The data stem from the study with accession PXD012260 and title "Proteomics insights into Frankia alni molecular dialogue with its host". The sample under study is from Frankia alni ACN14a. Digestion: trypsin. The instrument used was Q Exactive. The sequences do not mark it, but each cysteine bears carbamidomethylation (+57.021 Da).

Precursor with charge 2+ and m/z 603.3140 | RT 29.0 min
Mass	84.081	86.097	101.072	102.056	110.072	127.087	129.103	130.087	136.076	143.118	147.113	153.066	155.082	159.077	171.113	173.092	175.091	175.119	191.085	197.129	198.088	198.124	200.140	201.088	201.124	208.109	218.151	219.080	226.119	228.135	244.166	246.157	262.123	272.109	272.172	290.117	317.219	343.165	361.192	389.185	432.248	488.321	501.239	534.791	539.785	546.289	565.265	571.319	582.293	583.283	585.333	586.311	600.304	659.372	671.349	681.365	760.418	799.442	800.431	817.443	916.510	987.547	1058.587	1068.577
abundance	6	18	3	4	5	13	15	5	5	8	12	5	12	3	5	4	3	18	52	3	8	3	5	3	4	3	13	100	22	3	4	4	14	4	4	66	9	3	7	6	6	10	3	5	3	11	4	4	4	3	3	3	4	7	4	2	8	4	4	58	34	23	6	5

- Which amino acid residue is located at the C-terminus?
  Lysine, written K.

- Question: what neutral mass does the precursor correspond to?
  The value is 1204.613 Da, the product of (m/z − 1.00728) and 2.

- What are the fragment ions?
  y1 +K (147.113), y2 +A (218.151), y3 +V (317.219), y4 +D (432.248), y5 +N (546.289), y6 +L (659.372), y7 +T (760.418), y8 +G (817.443), y9 +V (916.510), y10 +A (987.547), y11 +A (1058.587), b2 +M(+15.99)A (219.080), b3 +A (290.117), b4 +V (389.185), y1-18 (129.103), y1-17 (130.087), y2-18 (200.140), y2-17 (201.124), b2-64 (155.082), b3-64 (226.119), b3-18 (272.109), a2 (191.085), a3 (262.123), a4 (361.192), precursor-64(2+) (571.319), int(AV-28) (143.118), int(GT) (159.077), int(AV) (171.113), int(LN) (228.135), imm(K-17) (84.081), imm(L/I) (86.097)

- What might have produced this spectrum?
  M(+15.99)AAVGTLNDVAK (confidence 0.99)

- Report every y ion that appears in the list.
  y1, y2, y3, y4, y5, y6, y7, y8, y9, y10 and y11.

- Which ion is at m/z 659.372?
  The peak at m/z 659.372 is the ion y6, which here means the last 6 residues (LNDVAK), charge 1+.

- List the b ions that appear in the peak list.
  b2, b3 and b4.

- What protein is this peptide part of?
  Sugar transporter sugar binding protein (FRAAL0960, Q0RS39), residues 69 to 80.